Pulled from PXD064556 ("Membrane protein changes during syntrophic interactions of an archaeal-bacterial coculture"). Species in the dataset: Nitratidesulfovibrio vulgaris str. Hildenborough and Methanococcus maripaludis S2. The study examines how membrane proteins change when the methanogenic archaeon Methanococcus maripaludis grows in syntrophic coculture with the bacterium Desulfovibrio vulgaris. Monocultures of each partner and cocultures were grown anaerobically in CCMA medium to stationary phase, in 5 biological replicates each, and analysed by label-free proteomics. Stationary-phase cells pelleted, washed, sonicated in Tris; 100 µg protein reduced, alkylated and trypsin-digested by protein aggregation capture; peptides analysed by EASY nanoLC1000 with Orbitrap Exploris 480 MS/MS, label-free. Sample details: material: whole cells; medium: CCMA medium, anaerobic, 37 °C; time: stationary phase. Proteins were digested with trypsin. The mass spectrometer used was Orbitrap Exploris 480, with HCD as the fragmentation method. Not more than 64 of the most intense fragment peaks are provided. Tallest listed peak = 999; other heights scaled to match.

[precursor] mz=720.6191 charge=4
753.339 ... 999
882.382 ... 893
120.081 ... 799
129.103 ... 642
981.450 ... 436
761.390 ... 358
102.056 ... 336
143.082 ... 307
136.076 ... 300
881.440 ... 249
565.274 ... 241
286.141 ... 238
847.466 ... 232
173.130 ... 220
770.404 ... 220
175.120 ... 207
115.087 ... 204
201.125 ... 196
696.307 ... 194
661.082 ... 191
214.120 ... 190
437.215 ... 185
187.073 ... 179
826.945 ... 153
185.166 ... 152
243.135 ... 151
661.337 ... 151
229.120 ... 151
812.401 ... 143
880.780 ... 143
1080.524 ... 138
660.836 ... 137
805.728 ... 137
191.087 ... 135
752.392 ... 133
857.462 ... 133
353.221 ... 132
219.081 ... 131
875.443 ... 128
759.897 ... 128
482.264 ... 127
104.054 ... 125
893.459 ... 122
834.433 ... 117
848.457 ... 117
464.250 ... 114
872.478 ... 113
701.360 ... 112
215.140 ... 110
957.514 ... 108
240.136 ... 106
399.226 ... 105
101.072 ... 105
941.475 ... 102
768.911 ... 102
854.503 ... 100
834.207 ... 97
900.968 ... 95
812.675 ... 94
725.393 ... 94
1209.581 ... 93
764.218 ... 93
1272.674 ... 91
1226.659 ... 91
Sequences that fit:
1) EGVITVEEAKGLETTLEVVEGMQFDR	90%
Modifications: none
Molecular formula: C124H203N31O45S
Mass error: +7.0 ppm
Explained intensity: 51%
Backbone bonds with an ion: 12 of 25
Source protein: Chaperonin GroEL (groEL, Q72AL6)
Residues: 172-197
Organism: Nitratidesulfovibrio vulgaris
Stretches of unproven order: E1-G2, T5-L12, E13-E17, F24-D25
Peak annotations:
753.339	y6
882.382	y7
120.081	immonium F
981.450	y8
102.056	a1
565.274	y4
286.141	b3
173.130	int TV-CO
770.404	b15-H2O++
175.120	y1
201.125	int TV
696.307	y5
437.215	y3
187.073	b2
826.945	b16-H2O++
243.135	int LE
229.120	int VE
1080.524	y9
482.264	b5-H2O
104.054	immonium M
215.140	int IT
399.226	b4
101.072	immonium Q
1226.659	b12